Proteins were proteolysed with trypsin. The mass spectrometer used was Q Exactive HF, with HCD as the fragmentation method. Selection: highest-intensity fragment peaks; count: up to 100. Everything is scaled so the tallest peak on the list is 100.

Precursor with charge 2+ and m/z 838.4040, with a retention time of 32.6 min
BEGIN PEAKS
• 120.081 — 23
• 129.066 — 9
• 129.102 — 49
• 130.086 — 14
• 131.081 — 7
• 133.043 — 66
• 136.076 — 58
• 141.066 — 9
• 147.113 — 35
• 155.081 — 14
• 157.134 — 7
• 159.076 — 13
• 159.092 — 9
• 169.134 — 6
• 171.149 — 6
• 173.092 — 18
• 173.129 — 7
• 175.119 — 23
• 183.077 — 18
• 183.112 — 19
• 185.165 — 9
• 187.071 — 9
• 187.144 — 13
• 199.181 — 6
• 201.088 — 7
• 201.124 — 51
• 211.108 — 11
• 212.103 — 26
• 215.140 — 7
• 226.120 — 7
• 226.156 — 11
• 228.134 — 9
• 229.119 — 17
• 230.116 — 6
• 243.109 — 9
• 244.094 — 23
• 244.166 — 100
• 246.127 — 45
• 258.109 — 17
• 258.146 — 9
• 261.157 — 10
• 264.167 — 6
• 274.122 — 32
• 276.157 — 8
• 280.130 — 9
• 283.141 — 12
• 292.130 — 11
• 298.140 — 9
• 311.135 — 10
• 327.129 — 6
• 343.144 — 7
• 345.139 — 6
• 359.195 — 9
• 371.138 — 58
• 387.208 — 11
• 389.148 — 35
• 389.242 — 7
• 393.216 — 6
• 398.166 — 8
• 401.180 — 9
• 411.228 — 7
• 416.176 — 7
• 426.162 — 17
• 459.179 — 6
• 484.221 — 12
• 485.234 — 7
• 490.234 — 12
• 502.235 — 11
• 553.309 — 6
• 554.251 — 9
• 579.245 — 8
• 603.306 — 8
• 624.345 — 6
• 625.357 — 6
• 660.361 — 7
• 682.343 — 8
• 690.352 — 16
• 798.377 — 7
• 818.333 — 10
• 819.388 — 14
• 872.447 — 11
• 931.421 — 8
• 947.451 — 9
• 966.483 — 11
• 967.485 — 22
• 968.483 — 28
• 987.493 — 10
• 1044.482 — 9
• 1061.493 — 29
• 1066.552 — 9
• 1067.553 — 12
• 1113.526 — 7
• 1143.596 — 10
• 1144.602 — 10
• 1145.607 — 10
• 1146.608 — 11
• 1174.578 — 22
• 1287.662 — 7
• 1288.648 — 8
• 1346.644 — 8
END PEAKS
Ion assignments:
y1 +K	147.11
y2 +P	244.17
y3 +D	359.20
y4 +M	490.23
y6 +SI	690.35
y7 +E	819.39
y8 +Q	947.45
y9 +N	1061.49
y10 +L	1174.58
y11 +L	1287.66
b2 +EV	229.12
b3 +C[+57.0215]	389.15
b4 +L	502.24
y1-H2O	129.10
y1-NH3	130.09
y2-H2O	226.16
b2-H2O	211.11
b3-H2O	371.14
b4-H2O	484.22
a2	201.12
int. QES-H2O	327.13
int. QES	345.14
int. C[+57.0215]LL	387.21
int. LNQE	485.23
C(cam) immonium	133.04
Leading candidate: EVC[+57.0215]LLNQESIMDPK
Conf.: confident
Modified residues: carbamidomethylation on C3
Elemental formula: C70H118N18O25S2
Calculated monoisotopic mass: 1674.7957 Da
Mass error: -1.3 ppm
Intensity explained: 41%
Bonds covered: 11 of 13
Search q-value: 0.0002
Order not shown by the fragments: E1-V2, S9-I10